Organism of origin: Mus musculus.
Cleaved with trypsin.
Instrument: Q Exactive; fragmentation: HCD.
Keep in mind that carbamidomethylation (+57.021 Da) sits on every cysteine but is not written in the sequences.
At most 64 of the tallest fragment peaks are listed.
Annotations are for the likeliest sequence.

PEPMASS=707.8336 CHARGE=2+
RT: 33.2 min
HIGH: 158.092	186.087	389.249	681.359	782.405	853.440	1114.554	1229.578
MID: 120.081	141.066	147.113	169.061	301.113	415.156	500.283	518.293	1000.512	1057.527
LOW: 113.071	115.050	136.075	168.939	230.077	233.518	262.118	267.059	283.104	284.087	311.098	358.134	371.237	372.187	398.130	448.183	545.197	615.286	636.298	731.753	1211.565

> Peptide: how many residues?
12 amino acid residues.

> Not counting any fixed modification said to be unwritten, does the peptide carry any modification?
Yes. To report: a diglycine remnant of ubiquitin on K11.

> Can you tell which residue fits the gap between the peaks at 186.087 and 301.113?
The peaks are 115.026 apart, matching aspartate (D) with residue mass 115.027.

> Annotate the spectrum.
147.113 y1 +K | 389.249 y2 +K(+114.04) | 518.293 y3 +E | 681.359 y4 +Y | 782.405 y5 +T | 853.440 y6 +A | 1000.512 y7 +F | 1057.527 y8 +G | 1114.554 y9 +G | 1229.578 y10 +D | 615.286 y10++ | 186.087 b2 +NA | 301.113 b3 +D | 358.134 b4 +G | 415.156 b5 +G | 371.237 y2-H2O | 500.283 y3-H2O | 1211.565 y10-H2O | 169.061 b2-NH3 | 283.104 b3-H2O | 284.087 b3-NH3 | 398.130 b5-NH3 | 545.197 b6-NH3 | 158.092 a2 | 115.050 internal-GG | 230.077 internal-DGG | 262.118 internal-GGF | 372.187 internal-EK(+114.04) | 636.298 internal-TYEK(+114.04) | 120.081 F immonium | 136.075 Y immonium

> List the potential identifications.
NADGGFATYEK(+114.04)K, 0.99

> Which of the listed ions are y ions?
y1, y2, y3, y4, y5, y6, y7, y8, y9 and y10.

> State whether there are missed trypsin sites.
Zero missed sites.